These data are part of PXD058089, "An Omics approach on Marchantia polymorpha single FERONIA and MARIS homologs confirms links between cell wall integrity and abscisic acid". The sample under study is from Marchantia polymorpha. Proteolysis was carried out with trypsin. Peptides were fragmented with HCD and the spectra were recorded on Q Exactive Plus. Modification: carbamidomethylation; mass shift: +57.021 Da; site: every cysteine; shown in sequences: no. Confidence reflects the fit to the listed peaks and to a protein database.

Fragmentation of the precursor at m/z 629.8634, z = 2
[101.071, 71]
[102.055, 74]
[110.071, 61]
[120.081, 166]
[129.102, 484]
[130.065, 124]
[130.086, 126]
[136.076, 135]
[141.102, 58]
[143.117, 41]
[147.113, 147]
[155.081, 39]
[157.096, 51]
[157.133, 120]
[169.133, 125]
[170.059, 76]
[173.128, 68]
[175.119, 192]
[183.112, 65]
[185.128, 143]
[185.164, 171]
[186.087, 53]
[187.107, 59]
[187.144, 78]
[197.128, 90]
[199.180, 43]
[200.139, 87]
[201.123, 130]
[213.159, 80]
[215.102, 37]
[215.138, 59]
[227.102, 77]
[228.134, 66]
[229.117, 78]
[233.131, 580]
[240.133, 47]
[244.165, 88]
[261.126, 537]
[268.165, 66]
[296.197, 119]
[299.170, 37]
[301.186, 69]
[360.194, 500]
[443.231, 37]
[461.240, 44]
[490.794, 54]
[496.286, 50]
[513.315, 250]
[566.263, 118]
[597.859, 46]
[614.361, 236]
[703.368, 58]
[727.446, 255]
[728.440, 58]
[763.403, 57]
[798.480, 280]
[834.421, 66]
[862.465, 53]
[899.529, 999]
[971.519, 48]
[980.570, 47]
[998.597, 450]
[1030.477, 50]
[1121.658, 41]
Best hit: M[+15.9949]LVTALTPLQR
Reliability: 99%
Molecular formula: C55H99N15O16S
Monoisotopic mass: 1257.7115 Da
Protein's organism: Marchantia polymorpha
Fragment assignments: 175.119 -> y1 | 513.315 -> y4 | 614.361 -> y5 | 727.446 -> y6 | 798.480 -> y7 | 899.529 -> y8 | 998.597 -> y9 | 261.126 -> b2 | 360.194 -> b3 | 461.240 -> b4 | 496.286 -> y4-NH3 | 299.170 -> y5-NH3^2 | 490.794 -> y9-H2O^2 | 197.128 -> b2-CH4SO | 296.197 -> b3-CH4SO | 443.231 -> b4-H2O | 233.131 -> a2 | 597.859 -> p-CH4SO^2 | 157.133 -> int. AL-CO | 173.128 -> int. VT-CO | 183.112 -> int. VT-H2O | 185.128 -> int. AL | 185.164 -> int. LV-CO | 187.144 -> int. LT-CO | 201.123 -> int. VT | 213.159 -> int. LV | 215.138 -> int. LT | 101.071 -> imm. Q